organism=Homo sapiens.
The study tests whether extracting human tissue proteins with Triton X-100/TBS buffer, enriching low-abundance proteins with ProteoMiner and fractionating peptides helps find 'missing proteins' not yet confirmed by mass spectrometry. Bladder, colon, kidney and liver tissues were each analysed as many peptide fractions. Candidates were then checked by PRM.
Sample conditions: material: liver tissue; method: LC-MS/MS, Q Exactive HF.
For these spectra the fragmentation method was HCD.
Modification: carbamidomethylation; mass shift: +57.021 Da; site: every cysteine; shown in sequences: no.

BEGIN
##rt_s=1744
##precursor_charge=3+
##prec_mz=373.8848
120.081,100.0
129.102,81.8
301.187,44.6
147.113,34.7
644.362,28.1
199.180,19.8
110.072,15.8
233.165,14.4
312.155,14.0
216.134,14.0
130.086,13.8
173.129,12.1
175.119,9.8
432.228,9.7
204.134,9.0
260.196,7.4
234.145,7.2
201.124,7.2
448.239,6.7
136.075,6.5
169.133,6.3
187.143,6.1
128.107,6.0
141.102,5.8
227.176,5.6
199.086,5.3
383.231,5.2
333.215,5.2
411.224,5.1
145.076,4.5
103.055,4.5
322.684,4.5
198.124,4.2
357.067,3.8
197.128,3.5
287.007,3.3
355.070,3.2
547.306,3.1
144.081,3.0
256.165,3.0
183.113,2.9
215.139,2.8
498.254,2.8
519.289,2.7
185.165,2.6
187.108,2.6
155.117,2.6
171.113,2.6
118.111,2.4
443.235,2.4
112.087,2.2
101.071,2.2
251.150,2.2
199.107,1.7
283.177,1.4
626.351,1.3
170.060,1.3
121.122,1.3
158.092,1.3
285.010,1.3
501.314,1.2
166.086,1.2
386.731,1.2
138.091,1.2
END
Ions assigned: y1 147.11, y2 234.15, y3 333.22, y4 448.24, y5 547.31, y6 644.36, y6++ 322.68, y7++ 386.73, y1-H2O 129.10, y1-NH3 130.09, y2-H2O 216.13, y6-H2O 626.35, a2 233.17, internal PVD 312.16, internal PVDV 411.22, internal PVDVS 498.25, immonium F 120.08
First choice: FLSKPVDVSK [99%]
Elemental formula: C52H86N12O15 | Calculated mass: 1118.6336 Da | Explained intensity: 57% | Cleavages seen: 7 of 9 | Stretches of unproven order: F1-S3